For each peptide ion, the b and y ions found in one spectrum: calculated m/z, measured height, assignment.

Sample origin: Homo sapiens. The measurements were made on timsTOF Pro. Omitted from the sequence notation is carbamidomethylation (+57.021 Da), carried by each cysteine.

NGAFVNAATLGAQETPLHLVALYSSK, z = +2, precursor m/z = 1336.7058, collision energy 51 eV
1344.654, 32 = b14
1227.710, 28 = y11
1215.612, 25 = b13
1087.553, 44 = b12
1016.516, 56 = b11
767.430, 27 = y7
745.363, 55 = b8
674.326, 12 = b7
668.361, 36 = y6
603.289, 59 = b6
597.324, 100 = y5
484.240, 29 = y4
321.177, 76 = y3

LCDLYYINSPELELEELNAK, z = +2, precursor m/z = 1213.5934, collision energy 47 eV
1598.827, 33 = y14
1485.743, 31 = y13
1371.700, 58 = y12
1284.668, 40 = y11
1142.519, 48 = b9
1058.573, 36 = y9
1055.487, 32 = b8
945.489, 41 = y8
941.444, 19 = b7
828.360, 37 = b6
816.446, 46 = y7
703.362, 68 = y6
665.296, 74 = b5
574.320, 35 = y5
502.233, 100 = b4
445.277, 52 = y4
389.149, 71 = b3
332.193, 62 = y3
274.122, 54 = b2
218.150, 54 = y2

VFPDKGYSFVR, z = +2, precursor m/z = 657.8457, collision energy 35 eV
1068.547, 23 = y9
971.495, 21 = y8
894.436, 49 = b8
856.468, 54 = y7
728.373, 100 = y6
671.351, 51 = y5
508.288, 65 = y4
421.256, 60 = y3
247.144, 28 = b2

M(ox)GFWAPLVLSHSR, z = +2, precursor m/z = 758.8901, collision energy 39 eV
1165.648, 14 = y10
979.568, 41 = y9
918.454, 9 = b8
908.531, 81 = y8
819.386, 17 = b7
811.478, 23 = y7
706.302, 31 = b6
698.394, 30 = y6
609.249, 54 = b5
599.326, 79 = y5
538.212, 43 = b4
486.242, 19 = y4
399.210, 33 = y3
352.133, 100 = b3

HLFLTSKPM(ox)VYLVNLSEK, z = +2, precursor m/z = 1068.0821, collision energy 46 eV
1308.687, 54 = y11
827.477, 50 = b7
802.467, 74 = y7
699.382, 56 = b6
689.383, 48 = y6
612.350, 100 = b5
590.314, 69 = y5
511.303, 32 = b4
476.271, 67 = y4
398.219, 45 = b3
251.150, 40 = b2

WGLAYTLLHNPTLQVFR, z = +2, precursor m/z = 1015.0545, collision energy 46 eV
1601.880, 27 = y13
1337.769, 33 = y11
1224.685, 45 = y10
1169.610, 46 = b10
1111.601, 50 = y9
1055.567, 24 = b9
974.542, 71 = y8
918.508, 12 = b8
860.499, 66 = y7
805.424, 33 = b7
763.446, 25 = y6
692.340, 47 = b6
662.398, 34 = y5
591.293, 45 = b5
549.314, 100 = y4
428.229, 51 = b4
421.256, 48 = y3
357.192, 53 = b3
244.108, 50 = b2

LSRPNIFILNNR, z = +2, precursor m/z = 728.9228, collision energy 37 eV
1282.727, 27 = b11
1168.684, 48 = b10
1100.621, 11 = y9
1054.641, 59 = b9
941.557, 35 = b8
889.525, 23 = y7
828.473, 63 = b7
776.441, 100 = y6
681.404, 86 = b6
629.373, 25 = y5
568.320, 47 = b5
516.289, 56 = y4
403.205, 48 = y3
357.224, 41 = b3

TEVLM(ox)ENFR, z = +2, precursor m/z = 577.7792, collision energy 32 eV
1053.503, 53 = y8
924.461, 100 = y7
825.392, 38 = y6
712.308, 41 = y5
590.285, 24 = b5
565.273, 56 = y4
436.230, 26 = y3
330.166, 57 = b3
231.098, 31 = b2

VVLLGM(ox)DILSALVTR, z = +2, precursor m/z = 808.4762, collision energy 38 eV
1417.808, 6 = y13
1241.717, 6 = b12
1191.640, 39 = y11
1134.619, 23 = y10
1128.633, 54 = b11
987.583, 50 = y9
970.564, 28 = b9
872.556, 42 = y8
857.480, 18 = b8
759.472, 85 = y7
744.396, 7 = b7
646.388, 72 = y6
629.369, 30 = b6
559.356, 63 = y5
488.319, 12 = y4
482.334, 18 = b5
425.312, 50 = b4
375.235, 41 = y3
312.228, 100 = b3
276.167, 47 = y2
199.144, 36 = b2

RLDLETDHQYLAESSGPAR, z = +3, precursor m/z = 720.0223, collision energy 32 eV
1108.538, 28 = b9
1050.521, 55 = y10
980.480, 30 = b8
908.429, 98 = b16++
887.458, 60 = y9
843.421, 63 = b7
774.374, 52 = y8
703.337, 62 = y7
692.846, 36 = b11++
658.323, 25 = y12++
636.304, 100 = b10++
574.294, 64 = y6
554.773, 45 = b9++
490.743, 60 = b8++
487.262, 28 = y5
400.230, 29 = y4
385.219, 73 = b3

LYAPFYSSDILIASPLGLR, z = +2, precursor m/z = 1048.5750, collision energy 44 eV
1341.774, 42 = y13
1044.467, 65 = b9
939.599, 46 = y9
929.440, 44 = b8
842.408, 80 = b7
826.515, 55 = y8
755.376, 21 = b6
713.430, 32 = y7
642.393, 98 = y6
592.313, 50 = b5
555.361, 48 = y5
348.192, 24 = b3
345.224, 100 = y3
288.203, 49 = y2
277.155, 60 = b2

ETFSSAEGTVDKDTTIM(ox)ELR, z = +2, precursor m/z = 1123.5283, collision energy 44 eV
1237.609, 33 = y10
1124.474, 100 = b11
1122.582, 44 = y9
1009.447, 42 = b10
994.487, 40 = y8
879.460, 26 = y7
809.331, 46 = b8
778.413, 42 = y6
752.310, 31 = b7
677.365, 41 = y5
564.281, 27 = y4
288.203, 74 = y2

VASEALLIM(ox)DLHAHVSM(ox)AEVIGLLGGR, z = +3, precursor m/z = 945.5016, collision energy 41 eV
1189.140, 49 = y22++
1132.598, 49 = y21++
1131.619, 22 = y11
1076.056, 50 = y20++
1075.535, 20 = b20++
1019.514, 40 = y19++
961.479, 35 = b18++
945.996, 37 = y18++
944.512, 100 = b9
925.961, 17 = b17++
913.547, 9 = y9
888.483, 65 = y17++
852.443, 19 = b16++
831.941, 83 = y16++
797.477, 19 = b8
784.504, 34 = y8
763.411, 35 = y15++
759.393, 42 = b14++
727.893, 54 = y14++
685.436, 9 = y7
684.393, 31 = b7
572.352, 28 = y6
571.309, 36 = b6
458.225, 9 = b5
387.187, 48 = b4
258.145, 65 = b3